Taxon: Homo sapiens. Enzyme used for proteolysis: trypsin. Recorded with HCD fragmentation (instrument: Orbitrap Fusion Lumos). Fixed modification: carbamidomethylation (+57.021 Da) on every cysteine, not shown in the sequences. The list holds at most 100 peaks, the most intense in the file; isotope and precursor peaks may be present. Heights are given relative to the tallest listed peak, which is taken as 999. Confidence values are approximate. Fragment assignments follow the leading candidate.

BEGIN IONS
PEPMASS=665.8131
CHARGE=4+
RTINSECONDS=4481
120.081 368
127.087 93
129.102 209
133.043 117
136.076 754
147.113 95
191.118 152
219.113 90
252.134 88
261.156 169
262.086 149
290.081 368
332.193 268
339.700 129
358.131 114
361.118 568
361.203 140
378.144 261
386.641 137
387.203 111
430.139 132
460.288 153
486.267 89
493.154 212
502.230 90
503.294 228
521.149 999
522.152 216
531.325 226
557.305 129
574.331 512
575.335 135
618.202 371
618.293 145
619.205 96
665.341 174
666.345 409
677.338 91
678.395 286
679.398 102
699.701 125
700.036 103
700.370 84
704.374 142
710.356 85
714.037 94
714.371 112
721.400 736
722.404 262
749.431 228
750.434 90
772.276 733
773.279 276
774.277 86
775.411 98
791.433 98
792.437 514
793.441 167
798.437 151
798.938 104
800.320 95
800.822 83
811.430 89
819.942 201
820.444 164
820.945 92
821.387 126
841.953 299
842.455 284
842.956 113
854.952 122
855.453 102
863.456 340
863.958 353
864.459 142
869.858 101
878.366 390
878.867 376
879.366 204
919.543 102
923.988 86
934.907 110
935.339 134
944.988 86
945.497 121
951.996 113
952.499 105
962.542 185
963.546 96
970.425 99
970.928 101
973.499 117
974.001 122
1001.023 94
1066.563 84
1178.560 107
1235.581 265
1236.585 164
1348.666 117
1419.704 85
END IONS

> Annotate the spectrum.
120.081: immonium F, 129.102: y1-H2O, 133.043: a1, 136.076: immonium Y, 147.113: y1, 191.118: int(AF-CO), 219.113: int(AF), 252.134: int(PPG), 261.156: y2, 262.086: a2, 290.081: b2, 332.193: y3, 361.118: b3, 361.203: y6++, 486.267: y4-NH3, 493.154: a4, 502.230: int(PPGYS), 503.294: y4, 521.149: b4, 522.152: b4 isotope, 557.305: y5-NH3, 574.331: y5, 575.335: y5 isotope, 618.202: b5, 619.205: b5 isotope, 704.374: y6-NH3, 714.037: y21+++, 714.371: y21+++ isotope, 721.400: y6, 722.404: y6 isotope, 772.276: b7, 773.279: b7 isotope, 774.277: b7 2nd isotope, 775.411: y7-NH3, 791.433: y15++, 792.437: y7, 793.441: y7 isotope, 800.320: b15++, 800.822: b15++ isotope, 811.430: y16-NH3++, 819.942: y16++, 820.444: y16++ isotope, 820.945: y16++ 2nd isotope, 863.456: y17++, 863.958: y17++ isotope, 864.459: y17++ 2nd isotope, 869.858: b17-NH3++, 878.366: b17++, 878.867: b17++ isotope, 879.366: b17++ 2nd isotope, 934.907: b18++, 935.339: b8, 944.988: y18++, 945.497: y18++ isotope, 962.542: y9, 963.546: y9 isotope, 970.425: b19++, 970.928: b19++ isotope, 973.499: y19++, 974.001: y19++ isotope

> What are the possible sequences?
CEACPPGYSGPTHQGVGLAFAK[Carbamyl]ANK
Assignment confidence: probable

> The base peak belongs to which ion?
That peak, m/z 521.149, is b4: the first 4 residues (CEAC), charge 1+.